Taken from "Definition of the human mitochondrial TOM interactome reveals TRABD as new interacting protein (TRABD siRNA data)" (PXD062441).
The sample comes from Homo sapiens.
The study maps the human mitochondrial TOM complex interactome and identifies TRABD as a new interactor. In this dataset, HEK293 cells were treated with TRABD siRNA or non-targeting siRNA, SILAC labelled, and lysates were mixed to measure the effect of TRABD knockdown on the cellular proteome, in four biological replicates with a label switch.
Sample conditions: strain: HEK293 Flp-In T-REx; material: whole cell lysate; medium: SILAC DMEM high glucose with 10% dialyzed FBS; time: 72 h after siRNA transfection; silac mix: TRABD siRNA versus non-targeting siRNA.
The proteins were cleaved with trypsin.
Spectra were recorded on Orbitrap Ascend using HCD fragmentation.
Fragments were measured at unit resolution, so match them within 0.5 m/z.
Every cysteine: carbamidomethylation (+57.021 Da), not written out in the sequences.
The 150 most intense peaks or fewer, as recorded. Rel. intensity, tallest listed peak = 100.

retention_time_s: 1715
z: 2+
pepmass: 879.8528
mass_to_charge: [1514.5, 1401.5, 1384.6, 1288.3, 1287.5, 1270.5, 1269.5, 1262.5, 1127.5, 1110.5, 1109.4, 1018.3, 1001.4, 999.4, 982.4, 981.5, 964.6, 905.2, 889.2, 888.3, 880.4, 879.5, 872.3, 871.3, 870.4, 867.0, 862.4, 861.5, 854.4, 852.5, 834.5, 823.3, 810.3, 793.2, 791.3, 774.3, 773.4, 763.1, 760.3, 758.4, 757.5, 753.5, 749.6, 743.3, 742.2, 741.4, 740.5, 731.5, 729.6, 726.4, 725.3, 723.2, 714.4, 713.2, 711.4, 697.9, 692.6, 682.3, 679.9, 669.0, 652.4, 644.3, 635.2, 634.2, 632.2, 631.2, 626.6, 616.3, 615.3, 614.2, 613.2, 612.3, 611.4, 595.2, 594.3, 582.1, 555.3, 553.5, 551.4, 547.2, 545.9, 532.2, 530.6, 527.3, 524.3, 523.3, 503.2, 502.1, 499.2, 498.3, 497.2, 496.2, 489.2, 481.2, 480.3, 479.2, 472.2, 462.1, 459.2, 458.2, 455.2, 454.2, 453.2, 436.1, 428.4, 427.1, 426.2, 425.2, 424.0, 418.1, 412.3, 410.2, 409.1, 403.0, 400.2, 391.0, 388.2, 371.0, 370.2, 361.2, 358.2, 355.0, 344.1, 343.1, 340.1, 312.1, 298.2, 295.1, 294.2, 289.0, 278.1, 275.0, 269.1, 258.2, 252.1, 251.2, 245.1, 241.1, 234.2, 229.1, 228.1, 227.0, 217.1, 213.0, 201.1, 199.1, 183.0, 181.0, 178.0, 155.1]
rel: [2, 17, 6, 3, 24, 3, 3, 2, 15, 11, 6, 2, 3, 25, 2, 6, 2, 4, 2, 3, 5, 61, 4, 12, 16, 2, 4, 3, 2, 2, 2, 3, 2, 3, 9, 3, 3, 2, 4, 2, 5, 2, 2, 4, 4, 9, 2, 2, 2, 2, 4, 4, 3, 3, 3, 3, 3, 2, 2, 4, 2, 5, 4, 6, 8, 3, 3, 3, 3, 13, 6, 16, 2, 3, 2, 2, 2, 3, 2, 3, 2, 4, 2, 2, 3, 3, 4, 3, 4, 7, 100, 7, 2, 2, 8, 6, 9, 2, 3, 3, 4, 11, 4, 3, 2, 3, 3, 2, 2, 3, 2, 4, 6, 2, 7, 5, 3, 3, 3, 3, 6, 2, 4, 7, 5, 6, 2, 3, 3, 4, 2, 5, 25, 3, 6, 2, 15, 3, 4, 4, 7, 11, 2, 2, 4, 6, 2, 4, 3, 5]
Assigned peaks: 155.1: y1 +K[+8.0142], 269.1: y2 +N, 400.2: y3 +M, 497.2: y4 +P, 612.3: y5 +D, 741.4: y6 +E, 870.4: y7 +E, 999.4: y8 +E, 1127.5: y9 +Q, 1287.5: y10 +C, 1401.5: y11 +N, 245.1: b2 +ED, 358.2: b3 +L, 472.2: b4 +N, 632.2: b5 +C, 760.3: b6 +Q, 1262.5: b10, 252.1: y2-NH3, 479.2: y4-H2O, 480.3: y4-NH3, 981.5: y8-H2O, 1110.5: y9-NH3, 1269.5: y10-H2O, 1270.5: y10-NH3, 227.0: b2-H2O, 340.1: b3-H2O, 454.2: b4-H2O, 614.2: b5-H2O, 1001.4: b8-NH3, 217.1: a2, 481.2: y4-NH3 iso1, 498.3: y4 iso1, 613.2: y5 iso1
Candidates: {"EDLNCQEEEDPMNK[+8.0142]": "99%"}
Formula: C62[13C]6H107N17[15N]2O31S2
Explained intensity: 48%
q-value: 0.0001
Source protein: Eukaryotic translation initiation factor 3 subunit G (EIF3G, O75821)
Precursor neutral mass: 1757.691 Da